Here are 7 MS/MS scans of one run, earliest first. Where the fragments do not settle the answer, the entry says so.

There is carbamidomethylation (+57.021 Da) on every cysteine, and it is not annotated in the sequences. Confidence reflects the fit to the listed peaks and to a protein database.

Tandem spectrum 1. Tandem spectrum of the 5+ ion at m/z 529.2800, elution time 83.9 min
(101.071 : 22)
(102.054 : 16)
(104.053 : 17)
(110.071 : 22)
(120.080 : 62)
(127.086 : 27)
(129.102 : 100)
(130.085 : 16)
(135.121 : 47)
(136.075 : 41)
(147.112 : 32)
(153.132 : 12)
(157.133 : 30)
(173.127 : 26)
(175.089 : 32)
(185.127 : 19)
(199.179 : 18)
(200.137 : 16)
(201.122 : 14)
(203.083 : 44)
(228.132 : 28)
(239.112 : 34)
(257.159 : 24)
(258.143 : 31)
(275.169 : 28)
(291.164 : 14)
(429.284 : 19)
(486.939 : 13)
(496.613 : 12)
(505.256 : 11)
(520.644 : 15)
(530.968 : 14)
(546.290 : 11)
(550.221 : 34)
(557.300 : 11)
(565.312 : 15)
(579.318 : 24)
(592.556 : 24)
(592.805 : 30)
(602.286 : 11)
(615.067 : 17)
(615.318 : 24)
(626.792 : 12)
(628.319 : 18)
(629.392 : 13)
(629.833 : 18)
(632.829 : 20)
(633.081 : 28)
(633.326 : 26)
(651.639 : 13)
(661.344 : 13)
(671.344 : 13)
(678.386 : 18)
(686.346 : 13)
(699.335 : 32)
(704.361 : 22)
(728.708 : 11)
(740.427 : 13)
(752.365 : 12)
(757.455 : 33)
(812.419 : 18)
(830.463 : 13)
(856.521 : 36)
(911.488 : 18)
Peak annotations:
| m/z | ion |
|---|---|
| 147.11 | y1 |
| 275.17 | y2 |
| 546.29 | y4 |
| 633.33 | y5 |
| 704.36 | y6 |
| 565.31 | y10²⁺ |
| 629.83 | y11²⁺ |
| 185.13 | b2 |
| 592.81 | b10²⁺ |
| 628.32 | b11²⁺ |
| 129.10 | y1-H2O |
| 130.09 | y1-NH3 |
| 257.16 | y2-H2O |
| 258.14 | y2-NH3 |
| 615.32 | y5-H2O |
| 686.35 | y6-H2O |
| 157.13 | a2 |
| 101.07 | Q immonium |
| 102.05 | E immonium |
Shortlist:
* LAKERQEAEEAKEALLQASRDQK isolated at M+1, probability 85%
* other, probability 15%

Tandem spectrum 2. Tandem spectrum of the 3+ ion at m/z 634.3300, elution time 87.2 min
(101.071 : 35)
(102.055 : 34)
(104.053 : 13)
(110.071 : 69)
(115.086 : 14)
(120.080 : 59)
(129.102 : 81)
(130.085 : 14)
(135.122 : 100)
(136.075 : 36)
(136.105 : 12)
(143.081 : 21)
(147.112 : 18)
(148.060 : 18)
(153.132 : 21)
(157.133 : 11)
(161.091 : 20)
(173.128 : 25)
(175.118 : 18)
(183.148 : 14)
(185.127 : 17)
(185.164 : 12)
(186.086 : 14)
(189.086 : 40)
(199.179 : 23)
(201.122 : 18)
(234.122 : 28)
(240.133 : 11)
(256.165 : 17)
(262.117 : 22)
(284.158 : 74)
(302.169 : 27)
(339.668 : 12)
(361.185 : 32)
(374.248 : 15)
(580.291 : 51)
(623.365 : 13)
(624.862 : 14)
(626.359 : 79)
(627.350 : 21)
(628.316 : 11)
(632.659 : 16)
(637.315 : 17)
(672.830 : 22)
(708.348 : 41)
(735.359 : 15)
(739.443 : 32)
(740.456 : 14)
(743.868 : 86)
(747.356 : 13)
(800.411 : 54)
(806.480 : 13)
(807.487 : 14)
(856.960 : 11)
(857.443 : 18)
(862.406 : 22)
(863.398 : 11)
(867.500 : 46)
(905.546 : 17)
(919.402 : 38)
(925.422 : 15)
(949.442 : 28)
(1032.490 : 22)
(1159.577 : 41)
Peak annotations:
| m/z | ion |
|---|---|
| 147.11 | y1 |
| 862.41 | y7 |
| 949.44 | y8 |
| 1159.58 | y10 |
| 580.29 | y10²⁺ |
| 637.32 | y11²⁺ |
| 672.83 | y12²⁺ |
| 708.35 | y13²⁺ |
| 743.87 | y14²⁺ |
| 800.41 | y15²⁺ |
| 856.96 | y16²⁺ |
| 189.09 | b2 |
| 302.17 | b3 |
| 129.10 | y1-H2O |
| 130.09 | y1-NH3 |
| 735.36 | y14-NH3²⁺ |
| 284.16 | b3-H2O |
| 161.09 | a2 |
| 256.17 | LAA internal |
| 110.07 | H immonium |
| 136.08 | Y immonium |
Shortlist:
* TSILAAANPISGHYDRSK, probability 99%

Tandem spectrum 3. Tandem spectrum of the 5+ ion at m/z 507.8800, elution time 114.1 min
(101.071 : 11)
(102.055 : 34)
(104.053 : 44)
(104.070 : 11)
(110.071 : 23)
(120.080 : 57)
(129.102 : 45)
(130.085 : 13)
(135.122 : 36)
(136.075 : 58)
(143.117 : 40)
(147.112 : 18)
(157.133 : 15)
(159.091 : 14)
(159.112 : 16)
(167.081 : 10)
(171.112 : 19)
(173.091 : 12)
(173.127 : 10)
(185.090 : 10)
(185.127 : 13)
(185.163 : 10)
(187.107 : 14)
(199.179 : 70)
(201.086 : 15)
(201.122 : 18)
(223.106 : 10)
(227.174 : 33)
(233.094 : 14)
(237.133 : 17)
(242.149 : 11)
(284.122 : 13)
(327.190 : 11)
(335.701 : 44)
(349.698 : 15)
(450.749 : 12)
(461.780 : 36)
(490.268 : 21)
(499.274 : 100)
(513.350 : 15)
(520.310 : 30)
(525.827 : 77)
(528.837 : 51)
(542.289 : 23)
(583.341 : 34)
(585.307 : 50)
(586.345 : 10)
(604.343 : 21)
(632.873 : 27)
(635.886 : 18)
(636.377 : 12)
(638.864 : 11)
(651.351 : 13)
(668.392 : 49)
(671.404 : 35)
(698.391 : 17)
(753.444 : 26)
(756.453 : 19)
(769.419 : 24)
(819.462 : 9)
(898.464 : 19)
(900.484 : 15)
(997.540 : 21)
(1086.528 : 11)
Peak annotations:
| m/z | ion |
|---|---|
| 147.11 | y1 |
| 513.35 | y4 |
| 525.83 | y9²⁺ |
| 583.34 | y10²⁺ |
| 632.87 | y11²⁺ |
| 668.39 | y12²⁺ |
| 753.44 | y14²⁺ |
| 187.11 | b2 |
| 585.31 | b5 |
| 698.39 | b6 |
| 349.70 | b6²⁺ |
| 769.42 | b7 |
| 898.46 | b8 |
| 1086.53 | b10 |
| 129.10 | y1-H2O |
| 130.09 | y1-NH3 |
| 159.11 | a2 |
| 242.15 | GLA internal |
| 101.07 | Q immonium |
| 102.06 | E immonium |
| 104.05 | M immonium |
Shortlist:
* SVRQNLAEMGLAVDPNRAVPLRK isolated at M+1, probability 90%

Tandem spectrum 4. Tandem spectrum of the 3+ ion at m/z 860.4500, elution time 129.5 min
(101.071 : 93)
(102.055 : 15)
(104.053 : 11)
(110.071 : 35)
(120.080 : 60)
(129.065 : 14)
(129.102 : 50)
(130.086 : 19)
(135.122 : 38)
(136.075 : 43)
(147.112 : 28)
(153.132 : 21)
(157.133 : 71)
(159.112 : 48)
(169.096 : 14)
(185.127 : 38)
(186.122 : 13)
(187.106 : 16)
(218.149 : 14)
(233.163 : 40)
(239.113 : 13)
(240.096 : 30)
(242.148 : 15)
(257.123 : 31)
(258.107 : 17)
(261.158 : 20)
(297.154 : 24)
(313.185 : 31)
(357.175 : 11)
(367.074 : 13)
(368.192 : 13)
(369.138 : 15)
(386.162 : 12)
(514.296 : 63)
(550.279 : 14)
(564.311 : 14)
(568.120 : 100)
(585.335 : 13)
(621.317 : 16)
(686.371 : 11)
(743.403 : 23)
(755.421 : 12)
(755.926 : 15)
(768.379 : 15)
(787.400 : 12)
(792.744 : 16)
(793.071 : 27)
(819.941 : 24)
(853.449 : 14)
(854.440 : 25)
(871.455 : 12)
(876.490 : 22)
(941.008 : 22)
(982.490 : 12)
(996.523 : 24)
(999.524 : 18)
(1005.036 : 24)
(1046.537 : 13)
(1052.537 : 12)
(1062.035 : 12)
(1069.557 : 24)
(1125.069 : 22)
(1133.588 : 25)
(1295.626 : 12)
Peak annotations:
| m/z | ion |
|---|---|
| 147.11 | y1 |
| 218.15 | y2 |
| 514.30 | y5 |
| 585.34 | y6 |
| 686.37 | y7 |
| 743.40 | y8 |
| 871.46 | y9 |
| 999.52 | y10 |
| 755.42 | y14²⁺ |
| 819.94 | y15²⁺ |
| 876.49 | y16²⁺ |
| 941.01 | y17²⁺ |
| 1005.04 | y18²⁺ |
| 1069.56 | y19²⁺ |
| 1133.59 | y20²⁺ |
| 185.13 | b2 |
| 313.19 | b3 |
| 854.44 | b14²⁺ |
| 129.10 | y1-H2O |
| 130.09 | y1-NH3 |
| 853.45 | y9-H2O |
| 982.49 | y10-NH3 |
| 996.52 | y18-NH3²⁺ |
| 1125.07 | y20-NH3²⁺ |
| 157.13 | a2 |
| 297.15 | PAQ internal |
| 368.19 | APAQ internal |
| 386.16 | QQE internal |
| 101.07 | Q immonium |
| 102.06 | E immonium |
| 755.93 | y14²⁺ 13C |
Shortlist:
* ALQQEQEIEQRLLQQGTAPAQAK isolated at M+1, probability 75%
* ALQQ[Deamidated]EQEIEQRLLQQGTAPAQAK, probability 10%
* other, probability 15%

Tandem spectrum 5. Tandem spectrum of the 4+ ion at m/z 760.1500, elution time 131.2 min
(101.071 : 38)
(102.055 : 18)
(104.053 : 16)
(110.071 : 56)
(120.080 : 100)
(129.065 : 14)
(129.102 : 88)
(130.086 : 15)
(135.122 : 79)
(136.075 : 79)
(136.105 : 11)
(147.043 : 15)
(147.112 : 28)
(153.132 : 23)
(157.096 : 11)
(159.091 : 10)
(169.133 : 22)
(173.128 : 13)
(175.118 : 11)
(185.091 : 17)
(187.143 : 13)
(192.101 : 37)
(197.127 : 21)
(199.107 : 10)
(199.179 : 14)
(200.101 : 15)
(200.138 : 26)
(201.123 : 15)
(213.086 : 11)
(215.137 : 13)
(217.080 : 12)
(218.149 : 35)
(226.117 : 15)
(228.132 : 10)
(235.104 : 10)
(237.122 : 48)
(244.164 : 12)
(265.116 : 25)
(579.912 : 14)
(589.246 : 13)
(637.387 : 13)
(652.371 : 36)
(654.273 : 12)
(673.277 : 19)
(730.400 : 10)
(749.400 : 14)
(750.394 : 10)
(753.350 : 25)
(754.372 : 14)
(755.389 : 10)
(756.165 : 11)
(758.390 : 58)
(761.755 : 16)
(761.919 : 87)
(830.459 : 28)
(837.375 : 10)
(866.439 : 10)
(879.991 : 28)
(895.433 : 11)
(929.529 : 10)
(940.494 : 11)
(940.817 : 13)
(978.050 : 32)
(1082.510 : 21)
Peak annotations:
| m/z | ion |
|---|---|
| 147.11 | y1 |
| 218.15 | y2 |
| 730.40 | y12²⁺ |
| 830.46 | y14²⁺ |
| 879.99 | y15²⁺ |
| 929.53 | y16²⁺ |
| 978.05 | y17²⁺ |
| 652.37 | y17³⁺ |
| 753.35 | b6 |
| 866.44 | b7 |
| 1082.51 | b9 |
| 940.49 | b24³⁺ |
| 129.10 | y1-H2O |
| 130.09 | y1-NH3 |
| 200.14 | y2-H2O |
| 201.12 | y2-NH3 |
| 101.07 | Q immonium |
| 102.06 | E immonium |
| 120.08 | F immonium |
| 136.08 | Y immonium |
Shortlist:
* KYEQGFITDPVVLSPKDRVRDVFEAK isolated at M+1, probability 90%

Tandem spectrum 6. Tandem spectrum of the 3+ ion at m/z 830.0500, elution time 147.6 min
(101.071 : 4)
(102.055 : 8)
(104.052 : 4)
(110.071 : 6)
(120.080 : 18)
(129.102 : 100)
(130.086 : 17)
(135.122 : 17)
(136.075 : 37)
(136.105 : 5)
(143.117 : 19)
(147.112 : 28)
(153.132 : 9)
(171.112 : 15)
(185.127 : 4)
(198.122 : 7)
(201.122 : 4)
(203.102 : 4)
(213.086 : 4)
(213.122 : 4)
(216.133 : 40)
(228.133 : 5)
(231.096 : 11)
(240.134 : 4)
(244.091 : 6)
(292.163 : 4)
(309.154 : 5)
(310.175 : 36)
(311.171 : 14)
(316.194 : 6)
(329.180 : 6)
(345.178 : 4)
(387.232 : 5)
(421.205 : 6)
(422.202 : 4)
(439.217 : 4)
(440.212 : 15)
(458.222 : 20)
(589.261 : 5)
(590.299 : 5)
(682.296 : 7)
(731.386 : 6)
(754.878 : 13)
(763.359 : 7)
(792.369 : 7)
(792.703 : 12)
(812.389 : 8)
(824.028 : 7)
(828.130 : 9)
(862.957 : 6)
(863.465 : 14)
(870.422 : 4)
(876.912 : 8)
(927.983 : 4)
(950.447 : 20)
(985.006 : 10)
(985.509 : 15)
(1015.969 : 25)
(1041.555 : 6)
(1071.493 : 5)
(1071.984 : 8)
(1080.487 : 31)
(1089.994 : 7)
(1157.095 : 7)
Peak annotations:
| m/z | ion |
|---|---|
| 147.11 | y1 |
| 310.18 | y2 |
| 439.22 | y3 |
| 682.30 | y5 |
| 590.30 | y9²⁺ |
| 754.88 | y12²⁺ |
| 812.39 | y13²⁺ |
| 876.91 | y14²⁺ |
| 950.45 | y15²⁺ |
| 1015.97 | y16²⁺ |
| 1080.49 | y17²⁺ |
| 763.36 | y18³⁺ |
| 792.37 | y19³⁺ |
| 329.18 | b3 |
| 458.22 | b4 |
| 589.26 | b5 |
| 1089.99 | b18²⁺ |
| 129.10 | y1-H2O |
| 130.09 | y1-NH3 |
| 292.16 | y2-H2O |
| 421.21 | y3-H2O |
| 1071.98 | y17-NH3²⁺ |
| 311.17 | b3-H2O |
| 440.21 | b4-H2O |
| 198.12 | SK-H2O internal |
| 201.12 | TV internal |
| 216.13 | SK internal |
| 228.13 | IN internal |
| 244.09 | NE internal |
| 102.06 | E immonium |
| 104.05 | M immonium |
| 120.08 | F immonium |
| 136.08 | Y immonium |
| 792.70 | y19³⁺ 13C |
Shortlist:
* [Acetyl]-ASKEMFEDTVEERVINEEYK, probability 99%

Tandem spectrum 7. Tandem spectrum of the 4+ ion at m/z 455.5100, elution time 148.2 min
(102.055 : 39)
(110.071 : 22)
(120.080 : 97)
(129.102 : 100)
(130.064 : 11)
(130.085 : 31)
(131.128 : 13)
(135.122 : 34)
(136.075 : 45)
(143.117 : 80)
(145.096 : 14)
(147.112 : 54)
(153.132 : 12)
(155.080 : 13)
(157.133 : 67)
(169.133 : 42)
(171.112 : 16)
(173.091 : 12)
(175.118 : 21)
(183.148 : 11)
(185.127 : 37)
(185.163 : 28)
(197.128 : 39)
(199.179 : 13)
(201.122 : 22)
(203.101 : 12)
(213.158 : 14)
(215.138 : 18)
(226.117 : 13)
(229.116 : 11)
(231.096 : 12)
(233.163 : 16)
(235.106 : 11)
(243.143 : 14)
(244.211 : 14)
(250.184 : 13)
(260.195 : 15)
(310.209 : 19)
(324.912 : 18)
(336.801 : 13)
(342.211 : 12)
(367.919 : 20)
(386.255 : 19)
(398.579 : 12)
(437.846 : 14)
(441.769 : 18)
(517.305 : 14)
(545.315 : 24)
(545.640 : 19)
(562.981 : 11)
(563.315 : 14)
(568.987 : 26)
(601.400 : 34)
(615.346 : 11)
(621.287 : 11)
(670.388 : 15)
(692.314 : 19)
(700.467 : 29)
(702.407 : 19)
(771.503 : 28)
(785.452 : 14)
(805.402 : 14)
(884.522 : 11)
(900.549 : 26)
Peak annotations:
| m/z | ion |
|---|---|
| 147.11 | y1 |
| 260.20 | y2 |
| 601.40 | y5 |
| 700.47 | y6 |
| 771.50 | y7 |
| 386.26 | y7²⁺ |
| 900.55 | y8 |
| 702.41 | y12²⁺ |
| 568.99 | y15³⁺ |
| 185.13 | b2 |
| 805.40 | b7 |
| 129.10 | y1-H2O |
| 130.09 | y1-NH3 |
| 441.77 | y8-H2O²⁺ |
| 157.13 | a2 |
| 342.21 | VNK internal |
| 102.06 | E immonium |
| 120.08 | F immonium |
Shortlist:
* IATEKDFLEAVNKVIK isolated at M+1, probability 90%

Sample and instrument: The sample material stems from Homo sapiens. Proteomic profiling of the brain-metastatic breast cancer cell line 231-BR, looking for biomarkers and therapeutic targets of brain metastasis. The runs appear to be fractions or samples (S1-S4) with replicate injections. Cleaved with trypsin. Ion dissociation was performed by HCD.